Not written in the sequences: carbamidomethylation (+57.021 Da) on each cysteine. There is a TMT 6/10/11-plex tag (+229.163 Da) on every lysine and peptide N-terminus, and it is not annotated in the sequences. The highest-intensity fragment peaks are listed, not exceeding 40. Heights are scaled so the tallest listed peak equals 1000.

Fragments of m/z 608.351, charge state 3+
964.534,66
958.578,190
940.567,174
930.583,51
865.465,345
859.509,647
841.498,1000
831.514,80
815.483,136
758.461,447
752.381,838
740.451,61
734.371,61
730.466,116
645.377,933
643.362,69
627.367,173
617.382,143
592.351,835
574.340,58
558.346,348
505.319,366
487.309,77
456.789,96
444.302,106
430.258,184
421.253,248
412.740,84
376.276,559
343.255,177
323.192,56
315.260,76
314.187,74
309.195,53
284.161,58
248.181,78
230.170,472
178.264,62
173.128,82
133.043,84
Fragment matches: {"y1+": 376.28, "y2+": 505.32, "y3+": 592.35, "y4+": 752.38, "y5+": 865.47, "y6+": 964.53, "b1+": 343.26, "b2+": 444.30, "b3+": 558.35, "b4+": 645.38, "b5+": 758.46, "b6+": 859.51, "b7+": 958.58, "y2-H2O+": 487.31, "y3-H2O+": 574.34, "y4-H2O+": 734.37, "b4-H2O+": 627.37, "b5-H2O+": 740.45, "b6-H2O+": 841.50, "b7-H2O+": 940.57, "a1+": 315.26, "a4+": 617.38, "a5+": 730.47, "a6+": 831.51, "a7+": 930.58, "C(cam) immonium": 133.04, "intact tag": 230.17}
Peptide candidates:
  ITNSLTVLCSEK - firm
Modifications: only the fixed ones
Molecular formula: C73[13C]8H141N17[15N]2O25S
Calculated mass: 1822.0276 Da
Cleavages seen: 11 of 11
Precursor neutral mass: 1822.031 Da
Residues the ladder does not order: none

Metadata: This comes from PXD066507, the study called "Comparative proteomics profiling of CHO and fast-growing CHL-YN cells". The sample originates from Cricetulus griseus. The study compares the proteomes of antibody-producing Chinese hamster lung (CHL-YN) cells, antibody-producing CHO-K1 cells and Chinese hamster lung tissue. The aim is to find which features of the fast-growing CHL-YN host come from the tissue and which are unique to the cell line. Biological triplicates of each group were TMT10plex-labelled, pooled and fractionated into 24 fractions, so each run holds all groups. Sample details: tmt channels: CHO-K1-IgG cells, CHL-YN-IgG cells, lung tissue (triplicates); fraction: 24. The enzyme used for digestion was trypsin. These are HCD spectra acquired on Orbitrap Fusion Lumos.